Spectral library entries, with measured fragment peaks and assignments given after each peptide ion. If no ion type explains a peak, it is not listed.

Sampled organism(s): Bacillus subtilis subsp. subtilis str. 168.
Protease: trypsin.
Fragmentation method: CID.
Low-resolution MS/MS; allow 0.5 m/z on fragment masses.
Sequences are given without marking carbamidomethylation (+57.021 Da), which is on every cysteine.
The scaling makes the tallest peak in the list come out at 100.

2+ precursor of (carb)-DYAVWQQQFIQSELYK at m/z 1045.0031
322.06[15] = b2
393.20[79] = b3
394.20[13] = b3 13C
492.31[47] = b4
552.37[23] = y4
639.40[62] = y5
640.42[27] = y5 13C
678.40[20] = b5
767.48[43] = y6
768.44[26] = y6 13C
790.68[15] = y12-H2O++
799.76[50] = y12++
849.37[21] = y13++
880.65[46] = y7
881.61[21] = y7 13C
884.87[22] = y14++
966.09[81] = y15++
1027.77[100] = y8
1028.63[52] = y8 13C
1155.77[62] = y9
1156.78[36] = y9 13C
1209.61[47] = b9
1210.67[42] = b9 13C
1266.82[22] = y10-NH3
1283.89[52] = y10
1284.81[48] = y10 13C
1322.67[41] = b10
1411.91[43] = y11
1412.87[41] = y11 13C
1597.91[53] = y12
Match confidence: 85%

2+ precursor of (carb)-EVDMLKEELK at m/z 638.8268
260.23[23] = y2
272.22[6] = b2
387.09[31] = b3
389.28[7] = y3
445.81[19] = y7++
503.32[31] = y8++
518.19[50] = b4 or y4
552.91[96] = y9++
613.38[7] = b5-H2O
628.32[7] = y5-H2O
630.17[100] = parent-H2O++
646.35[17] = y5
647.40[6] = y5 13C
759.46[32] = y6
760.45[10] = y6 13C
890.53[22] = y7
891.51[10] = y7 13C
987.54[5] = y8-H2O
1005.55[37] = y8
1006.59[11] = y8 13C
1017.43[44] = b8
1018.56[10] = b8 13C
1104.64[12] = y9
1130.54[9] = b9
Match confidence: 90%